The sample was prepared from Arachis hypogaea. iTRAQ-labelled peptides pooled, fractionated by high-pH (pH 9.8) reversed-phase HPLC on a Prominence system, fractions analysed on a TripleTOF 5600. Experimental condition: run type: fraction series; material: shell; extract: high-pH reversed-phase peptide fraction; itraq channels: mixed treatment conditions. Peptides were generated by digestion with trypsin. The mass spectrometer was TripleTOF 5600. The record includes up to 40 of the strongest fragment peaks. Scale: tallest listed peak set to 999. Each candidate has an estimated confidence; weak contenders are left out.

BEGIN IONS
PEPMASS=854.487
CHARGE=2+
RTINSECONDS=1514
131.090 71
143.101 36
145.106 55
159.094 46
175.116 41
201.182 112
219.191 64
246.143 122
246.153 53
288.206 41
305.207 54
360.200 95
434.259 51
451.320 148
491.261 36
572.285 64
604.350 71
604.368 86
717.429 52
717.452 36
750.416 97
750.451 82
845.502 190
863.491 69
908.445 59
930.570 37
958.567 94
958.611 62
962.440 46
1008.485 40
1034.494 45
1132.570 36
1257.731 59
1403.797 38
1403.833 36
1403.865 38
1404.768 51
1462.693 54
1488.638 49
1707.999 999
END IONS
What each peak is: 451.32 = y1 | 750.42 = y4 | 863.49 = y5 | 434.26 = b1 | 491.26 = b2 | 604.37 = b3 | 717.45 = b4 | 845.50 = b5 | 958.57 = b6 | 1257.73 = b9 | 1708.00 = prec | 305.21 = tag ion
Best candidate: [+304.2054]-EGLLQLPSDK[+304.2054] [0.99]
Modifications: an iTRAQ 8-plex tag on the N-terminus and an iTRAQ 8-plex tag on K10
Chemical formula: C62[13C]14H130N18[15N]2O23
Share of listed intensity explained: 55%
Bonds covered: 7 of 9
Precursor neutral mass: 1706.959 Da
Order taken from the database: P7-D9